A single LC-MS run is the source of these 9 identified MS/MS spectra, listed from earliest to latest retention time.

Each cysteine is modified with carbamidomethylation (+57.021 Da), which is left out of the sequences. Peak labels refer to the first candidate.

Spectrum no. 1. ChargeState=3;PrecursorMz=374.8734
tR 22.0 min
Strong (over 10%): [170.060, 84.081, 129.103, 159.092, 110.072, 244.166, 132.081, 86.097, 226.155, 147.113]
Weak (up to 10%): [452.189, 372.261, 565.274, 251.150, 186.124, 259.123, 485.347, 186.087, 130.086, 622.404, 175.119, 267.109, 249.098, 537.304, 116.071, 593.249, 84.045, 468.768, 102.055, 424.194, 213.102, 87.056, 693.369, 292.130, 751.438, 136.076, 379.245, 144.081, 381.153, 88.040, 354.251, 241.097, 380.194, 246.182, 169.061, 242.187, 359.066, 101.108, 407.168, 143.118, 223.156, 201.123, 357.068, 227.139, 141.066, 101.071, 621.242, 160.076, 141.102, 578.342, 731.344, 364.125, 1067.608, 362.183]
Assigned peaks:
147.113,y1 +K
244.166,y2 +P
372.261,y3 +K
485.347,y4 +L
622.404,y5 +H
468.768,y8 2+ +ANE
129.103,y1-H2O
130.086,y1-NH3
226.155,y2-H2O
227.139,y2-NH3
354.251,y3-H2O
621.242,b5-NH3
362.183,internal-EHL-H2O
379.245,internal-HLK
380.194,internal-EHL
381.153,internal-NEH
452.189,internal-ANEH
84.045,immonium E-H2O
84.081,immonium K-NH3
86.097,immonium L/I
87.056,immonium N
101.108,immonium K
102.055,immonium E
110.072,immonium H
159.092,immonium W
Assignment: WANEHLKPK (high)

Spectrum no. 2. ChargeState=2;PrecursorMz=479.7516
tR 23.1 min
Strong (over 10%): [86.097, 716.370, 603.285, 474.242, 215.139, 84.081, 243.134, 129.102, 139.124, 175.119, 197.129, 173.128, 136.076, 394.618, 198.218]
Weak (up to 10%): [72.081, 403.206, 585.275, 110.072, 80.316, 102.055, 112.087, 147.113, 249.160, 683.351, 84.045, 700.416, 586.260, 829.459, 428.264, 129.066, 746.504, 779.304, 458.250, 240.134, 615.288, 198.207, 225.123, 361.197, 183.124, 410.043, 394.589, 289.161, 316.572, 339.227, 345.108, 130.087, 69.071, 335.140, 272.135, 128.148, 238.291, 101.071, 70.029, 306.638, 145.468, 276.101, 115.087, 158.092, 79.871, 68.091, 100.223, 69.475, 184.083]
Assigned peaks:
175.119,y1 +R
289.161,y2 +N
403.206,y3 +N
474.242,y4 +A
603.285,y5 +E
716.370,y6 +I
829.459,y7 +I
243.134,b2 +EI
158.092,y1-NH3
272.135,y2-NH3
585.275,y5-H2O
586.260,y5-NH3
225.123,b2-H2O
102.055,a1
215.139,a2
84.045,immonium E-H2O
86.097,immonium L/I
112.087,immonium R-NH3
Assignment: EIIEANNR (high)

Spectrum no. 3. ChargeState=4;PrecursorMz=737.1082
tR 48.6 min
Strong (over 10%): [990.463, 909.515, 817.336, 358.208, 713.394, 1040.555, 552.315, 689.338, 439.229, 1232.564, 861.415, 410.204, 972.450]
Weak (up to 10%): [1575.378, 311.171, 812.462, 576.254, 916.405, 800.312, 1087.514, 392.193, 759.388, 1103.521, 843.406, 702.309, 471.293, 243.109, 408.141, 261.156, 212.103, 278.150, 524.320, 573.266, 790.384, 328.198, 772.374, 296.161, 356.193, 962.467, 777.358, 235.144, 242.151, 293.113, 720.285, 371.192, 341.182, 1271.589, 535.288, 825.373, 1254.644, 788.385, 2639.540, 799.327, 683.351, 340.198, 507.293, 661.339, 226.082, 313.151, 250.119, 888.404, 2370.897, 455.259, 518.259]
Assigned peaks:
261.156,y2 +NK
358.208,y3 +P
471.293,y4 +L
713.394,y6 +NQ
812.462,y7 +V
909.515,y8 +P
455.259,y8 2+
1040.555,y9 +M
1254.644,y11 +DV
576.254,b5
689.338,b6 +I
790.384,b7 +T
861.415,b8 +A
990.463,b9 +E
1087.514,b10 +P
340.198,y3-H2O
341.182,y3-NH3
683.351,y12-H2O 2+
772.374,b7-H2O
843.406,b8-H2O
972.450,b9-H2O
661.339,a6
962.467,a9
212.103,internal-PN
242.151,internal-QL
243.109,internal-NQ
278.150,internal-PPT-H2O
293.113,internal-YE
296.161,internal-PPT
311.171,internal-PVN
313.151,internal-PTN
356.193,internal-NQL
408.141,internal-YED
410.204,internal-PPTN
439.229,internal-SHIT
552.315,internal-PVNQL
573.266,internal-PPTNY
702.309,internal-PPTNYE
720.285,internal-PTNYED
Assignment: VDHSHITAEPPTNYEDVMPVNQLPNK (high)

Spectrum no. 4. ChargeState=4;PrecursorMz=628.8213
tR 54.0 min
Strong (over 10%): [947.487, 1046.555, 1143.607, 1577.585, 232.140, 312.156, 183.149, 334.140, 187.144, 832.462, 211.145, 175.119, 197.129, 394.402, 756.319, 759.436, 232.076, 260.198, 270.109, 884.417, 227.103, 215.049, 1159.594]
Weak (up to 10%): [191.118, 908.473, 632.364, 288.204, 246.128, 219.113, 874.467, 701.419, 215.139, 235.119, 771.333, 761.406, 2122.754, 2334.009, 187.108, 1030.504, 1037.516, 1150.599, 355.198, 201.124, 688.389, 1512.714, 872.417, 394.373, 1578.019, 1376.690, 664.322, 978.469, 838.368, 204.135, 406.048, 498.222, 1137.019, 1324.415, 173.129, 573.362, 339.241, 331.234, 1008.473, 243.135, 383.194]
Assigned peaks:
260.198,y2 +IK
331.234,y3 +A
632.364,y6 +EAT
761.406,y7 +E
908.473,y8 +F
1037.516,y9 +E
1150.599,y10 +I
1376.690,y12 +PE
232.076,b2 +AC
838.368,b7
1008.473,b9 +AV
Assignment: ACLPHMQAVKPEIEFEEATAIK (fairly high)

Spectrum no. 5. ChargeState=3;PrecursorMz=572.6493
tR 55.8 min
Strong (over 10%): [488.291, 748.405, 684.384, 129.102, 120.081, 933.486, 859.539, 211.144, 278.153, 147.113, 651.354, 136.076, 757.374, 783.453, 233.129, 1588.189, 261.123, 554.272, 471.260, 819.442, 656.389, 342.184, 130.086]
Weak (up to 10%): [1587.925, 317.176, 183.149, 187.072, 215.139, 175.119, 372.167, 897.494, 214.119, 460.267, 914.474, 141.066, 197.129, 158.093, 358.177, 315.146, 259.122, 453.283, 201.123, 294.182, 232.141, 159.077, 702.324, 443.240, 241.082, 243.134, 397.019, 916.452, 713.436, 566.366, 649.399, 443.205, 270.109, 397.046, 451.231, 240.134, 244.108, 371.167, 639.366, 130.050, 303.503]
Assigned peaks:
147.113,y1 +K
278.153,y2 +M
488.291,y4 +PL
651.354,y5 +Y
748.405,y6 +P
819.442,y7 +A
933.486,y8 +N
443.240,b4
684.384,b6 +QI
783.453,b7 +V
897.494,b8 +N
129.102,y1-H2O
130.086,y1-NH3
471.260,y4-NH3
916.452,y8-NH3
240.134,b3-NH3
120.081,b3-H2O 2+
554.272,b5-NH3
656.389,a6
183.149,internal-PL-CO
211.144,internal-PL
214.119,internal-VN
233.129,internal-PY-CO
244.108,internal-GW
261.123,internal-PY
315.146,internal-WQ
342.184,internal-PLM
358.177,internal-PYP
372.167,internal-GWQ
443.205,internal-AGWQ
136.076,immonium Y
Assignment: KAGWQIVNAPYPLMK (high)

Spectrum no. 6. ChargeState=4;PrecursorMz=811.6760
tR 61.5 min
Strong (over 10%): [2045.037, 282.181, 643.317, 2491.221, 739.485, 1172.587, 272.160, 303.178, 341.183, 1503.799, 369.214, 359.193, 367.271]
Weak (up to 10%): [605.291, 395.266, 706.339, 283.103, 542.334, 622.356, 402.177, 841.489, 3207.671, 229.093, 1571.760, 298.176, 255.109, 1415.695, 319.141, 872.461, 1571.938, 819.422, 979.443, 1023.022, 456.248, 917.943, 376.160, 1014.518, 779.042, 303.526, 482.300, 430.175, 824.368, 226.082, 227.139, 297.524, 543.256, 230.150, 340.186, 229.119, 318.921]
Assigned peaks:
303.178,y2 +QR
643.317,y5 +PNE
872.461,y7 +TK
1503.799,y12
917.943,y15 2+ +ESD
2045.037,y17 +PI
1023.022,y17 2+
1172.587,y21 2+
2491.221,y22 +F
272.160,b3 +TGL
359.193,b4 +S
456.248,b5 +P
1014.518,y17-NH3 2+
341.183,b4-H2O
622.356,b7-H2O
229.093,internal-GNG
230.150,internal-TK
282.181,internal-PIA
298.176,internal-LSP
319.141,internal-FGN
340.186,internal-PIE
369.214,internal-SPIA
376.160,internal-FGNG
395.266,internal-PIAI
542.334,internal-PIAIF
Assignment: TGLSPIAIFGNGAPIESDNRFTITKPNEQR (fairly high)

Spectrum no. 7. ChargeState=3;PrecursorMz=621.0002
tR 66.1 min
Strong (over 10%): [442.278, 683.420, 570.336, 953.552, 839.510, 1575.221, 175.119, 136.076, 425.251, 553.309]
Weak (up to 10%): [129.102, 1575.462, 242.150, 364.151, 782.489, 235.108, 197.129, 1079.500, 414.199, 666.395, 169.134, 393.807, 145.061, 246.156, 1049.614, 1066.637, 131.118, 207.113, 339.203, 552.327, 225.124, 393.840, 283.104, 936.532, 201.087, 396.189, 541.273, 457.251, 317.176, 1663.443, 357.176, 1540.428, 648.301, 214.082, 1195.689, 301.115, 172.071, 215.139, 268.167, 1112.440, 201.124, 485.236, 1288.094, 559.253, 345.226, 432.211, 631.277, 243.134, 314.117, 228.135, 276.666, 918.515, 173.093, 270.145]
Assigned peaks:
175.119,y1 +R
246.156,y2 +A
345.226,y3 +V
442.278,y4 +P
570.336,y5 +Q
683.420,y6 +L
782.489,y7 +V
839.510,y8 +G
953.552,y9 +N
1066.637,y10 +L
1195.689,y11 +E
145.061,b2 +GS
432.211,b5 +SSL
1079.500,b11
425.251,y4-NH3
553.309,y5-NH3
666.395,y6-NH3
936.532,y9-NH3
1049.614,y10-NH3
214.082,b3-H2O
301.115,b4-H2O
414.199,b5-H2O
648.301,b7-H2O
169.134,internal-PV-CO
172.071,internal-NG
173.093,internal-AE-CO
197.129,internal-PV
201.087,internal-AE
201.124,internal-SL
207.113,internal-YA-CO
215.139,internal-EL-CO
225.124,internal-EL-H2O
228.135,internal-LN
235.108,internal-YA
242.150,internal-LQ
243.134,internal-EL
268.167,internal-PVA
339.203,internal-LQP
357.176,internal-ELN
364.151,internal-YAE
136.076,immonium Y
Assignment: GSSSLYAELNGVLQPVAR (high)

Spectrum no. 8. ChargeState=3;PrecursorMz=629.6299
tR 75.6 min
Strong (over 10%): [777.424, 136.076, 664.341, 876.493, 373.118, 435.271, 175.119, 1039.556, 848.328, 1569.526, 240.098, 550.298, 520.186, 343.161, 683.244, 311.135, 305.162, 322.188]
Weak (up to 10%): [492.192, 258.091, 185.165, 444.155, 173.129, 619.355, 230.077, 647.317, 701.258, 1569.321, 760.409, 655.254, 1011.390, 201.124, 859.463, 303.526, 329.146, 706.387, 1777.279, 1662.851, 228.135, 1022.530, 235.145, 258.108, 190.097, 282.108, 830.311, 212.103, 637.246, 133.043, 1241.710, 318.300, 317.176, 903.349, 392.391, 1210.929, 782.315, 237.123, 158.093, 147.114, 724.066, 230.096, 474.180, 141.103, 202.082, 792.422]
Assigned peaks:
175.119,y1 +R
322.188,y2 +F
435.271,y3 +I
550.298,y4 +D
664.341,y5 +N
777.424,y6 +L
876.493,y7 +V
1039.556,y8 +Y
258.108,b2 +EQ
329.146,b3 +A
701.258,b6 +PCD
848.328,b7 +F
1011.390,b8 +Y
158.093,y1-NH3
305.162,y2-NH3
647.317,y5-NH3
859.463,y7-NH3
1022.530,y8-NH3
240.098,b2-H2O
311.135,b3-H2O
683.244,b6-H2O
830.311,b7-H2O
202.082,internal-ND-CO
228.135,internal-LN
230.077,internal-ND
230.096,internal-PC-CO
258.091,internal-PC
343.161,internal-LND
373.118,internal-PCD
444.155,internal-APCD
520.186,internal-PCDF
782.315,internal-PCDFYV
133.043,immonium C(cam)
136.076,immonium Y
Assignment: EQAPCDFYVLNDIFR (high)

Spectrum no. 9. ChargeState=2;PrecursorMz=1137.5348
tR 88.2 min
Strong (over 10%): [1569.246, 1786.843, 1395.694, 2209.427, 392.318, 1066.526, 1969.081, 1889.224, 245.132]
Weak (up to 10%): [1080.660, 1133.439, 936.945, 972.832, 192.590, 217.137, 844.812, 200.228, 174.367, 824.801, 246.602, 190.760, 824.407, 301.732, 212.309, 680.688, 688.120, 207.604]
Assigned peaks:
824.407,y8
1066.526,y10 +IE
1395.694,y13 +TDL
1786.843,y16 +PYM
245.132,b2 +ML
217.137,a2
Assignment: MLDQPYMTDLIEAAAMAYAR (fairly high)

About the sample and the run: Species sampled: Schistosoma mansoni. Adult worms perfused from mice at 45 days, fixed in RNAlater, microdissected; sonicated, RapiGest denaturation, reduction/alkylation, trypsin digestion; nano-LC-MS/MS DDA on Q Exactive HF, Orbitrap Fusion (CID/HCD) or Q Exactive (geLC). The sample: material: esophageal fragment; time: adult, 45 days after mouse infection. Digestion enzyme: trypsin.